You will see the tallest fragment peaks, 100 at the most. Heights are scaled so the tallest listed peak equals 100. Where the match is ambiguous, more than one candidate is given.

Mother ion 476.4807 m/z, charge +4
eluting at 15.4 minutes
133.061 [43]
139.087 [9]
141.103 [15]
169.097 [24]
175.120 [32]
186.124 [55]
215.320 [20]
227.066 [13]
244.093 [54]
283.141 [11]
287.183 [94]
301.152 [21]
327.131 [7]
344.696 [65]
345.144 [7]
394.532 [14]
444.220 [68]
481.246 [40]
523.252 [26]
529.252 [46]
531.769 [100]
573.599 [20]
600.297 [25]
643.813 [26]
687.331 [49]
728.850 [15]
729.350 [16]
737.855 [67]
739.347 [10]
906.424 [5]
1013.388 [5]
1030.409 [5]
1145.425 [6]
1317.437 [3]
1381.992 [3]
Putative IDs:
1) GKDQTSSHTSADDKNRR - 99%
Monoisotopic mass: 1901.8940 Da | Error: -0.1 ppm | Share of listed intensity explained: 72% | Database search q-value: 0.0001 | Protein: Cytokine-like nuclear factor N-PAC (Glyr1, Q922P9) | Location: 95-111 | Species: Mus musculus | Residues the ladder does not order: G1-K2, S10-D12, K14-R16
Annotation: [(531.769, "y9(2+)"), (287.183, "y4(2+)"), (737.855, "y13(2+)"), (344.696, "y5(2+)"), (186.124, "b2"), (244.093, "int(DQ)"), (687.331, "y12(2+)"), (481.246, "y8(2+)"), (175.120, "y1"), (523.252, "y9-NH3(2+)"), (643.813, "y11(2+)"), (600.297, "y10(2+)"), (169.097, "b2-NH3"), (301.152, "b3"), (729.350, "y13-H2O(2+) 13C"), (728.850, "y13-H2O(2+)"), (283.141, "b3-H2O"), (345.144, "int(DQT)"), (327.131, "int(DQT-H2O)")]

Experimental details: The sample originates from Mus musculus. Conditions of this sample: material: nuclear extract; extract: GFP-trap immunoprecipitate. The digestion used trypsin. Which instrument and fragmentation? Q Exactive HF-X and HCD.